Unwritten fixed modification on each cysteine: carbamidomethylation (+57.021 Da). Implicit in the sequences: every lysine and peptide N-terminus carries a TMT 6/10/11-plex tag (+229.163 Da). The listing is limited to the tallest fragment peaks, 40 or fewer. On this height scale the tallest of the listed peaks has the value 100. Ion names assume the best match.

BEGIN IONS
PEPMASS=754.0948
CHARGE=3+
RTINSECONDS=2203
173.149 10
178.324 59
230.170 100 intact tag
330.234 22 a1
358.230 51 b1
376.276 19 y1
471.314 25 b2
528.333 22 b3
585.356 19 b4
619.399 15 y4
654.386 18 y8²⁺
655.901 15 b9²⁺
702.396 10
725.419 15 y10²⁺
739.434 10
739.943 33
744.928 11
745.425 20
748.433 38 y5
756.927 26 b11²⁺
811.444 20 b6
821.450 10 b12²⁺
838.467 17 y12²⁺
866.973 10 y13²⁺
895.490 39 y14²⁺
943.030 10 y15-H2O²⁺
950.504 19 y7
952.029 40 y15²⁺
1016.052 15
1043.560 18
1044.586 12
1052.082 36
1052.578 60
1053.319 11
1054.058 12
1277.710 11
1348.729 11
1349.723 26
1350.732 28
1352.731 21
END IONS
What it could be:
1. QLGGPEAAKSDETAAK [0.99]
PTMs: only the fixed ones; Formula: C89[13C]12H169N22[15N]3O32; Monoisotopic mass: 2259.2679 Da; Error: -2.4 ppm; Share of listed intensity explained: 57%; Bonds covered: 10 of 15; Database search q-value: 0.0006; Source protein: Heat shock protein beta-1 (HSPB1, P04792); Position in protein: 190-205; Observed mass: 2259.263 Da; Cleavage: one end was not made by the enzyme

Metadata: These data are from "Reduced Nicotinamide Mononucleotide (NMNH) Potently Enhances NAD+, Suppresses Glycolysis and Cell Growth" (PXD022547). The sample was taken from Homo sapiens. Conditions of this sample: material: cultured cells. The digest was prepared with trypsin. Spectra from Orbitrap Fusion Lumos, fragmentation method HCD.